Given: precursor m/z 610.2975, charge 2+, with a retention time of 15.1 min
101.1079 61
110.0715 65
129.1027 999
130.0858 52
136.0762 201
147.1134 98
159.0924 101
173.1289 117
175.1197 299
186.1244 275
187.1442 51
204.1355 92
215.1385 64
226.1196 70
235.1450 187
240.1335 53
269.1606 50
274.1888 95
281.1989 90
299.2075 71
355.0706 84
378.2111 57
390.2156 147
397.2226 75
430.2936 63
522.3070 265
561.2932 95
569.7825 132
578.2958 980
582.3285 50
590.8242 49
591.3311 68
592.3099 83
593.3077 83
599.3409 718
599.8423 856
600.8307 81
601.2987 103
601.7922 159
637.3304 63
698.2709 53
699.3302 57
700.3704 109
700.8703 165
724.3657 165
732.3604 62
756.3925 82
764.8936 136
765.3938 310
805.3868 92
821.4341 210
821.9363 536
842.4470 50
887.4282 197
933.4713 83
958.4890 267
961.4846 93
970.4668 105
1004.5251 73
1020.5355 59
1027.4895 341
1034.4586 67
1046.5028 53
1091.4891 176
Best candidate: KGM[+15.9949]YSDYALR 0.99
Modified residues: oxidation on M3; Chemical formula: C53H82N14O17S; Mass error: +8.3 ppm; Bonds covered: 7 of 9; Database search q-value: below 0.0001; Source protein: protein-glutamate O-methyltransferase (cheR-2, Q72AC1); Protein's organism: Nitratidesulfovibrio vulgaris; Order not fixed by the main ion series: Y7-L9
Ion assignments: 101.1079 a1, 136.0762 immonium Y, 175.1197 y1, 186.1244 b2, 269.1606 b3-CH4SO, 522.3070 y4, 578.2958 parent-CH4SO++, 637.3304 y5, 724.3657 y6, 887.4282 y7, 970.4668 y8-CH4SO, 1027.4895 y9-CH4SO, 1034.4586 y8, 1091.4891 y9

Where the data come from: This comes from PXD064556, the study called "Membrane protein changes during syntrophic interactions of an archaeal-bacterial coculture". Species listed for the study: Nitratidesulfovibrio vulgaris str. Hildenborough and Methanococcus maripaludis S2. Sample conditions: material: whole cells; medium: CCMA medium, anaerobic, 37 °C; time: stationary phase. Digest: trypsin. Mass spectrometer Orbitrap Exploris 480, fragmentation HCD.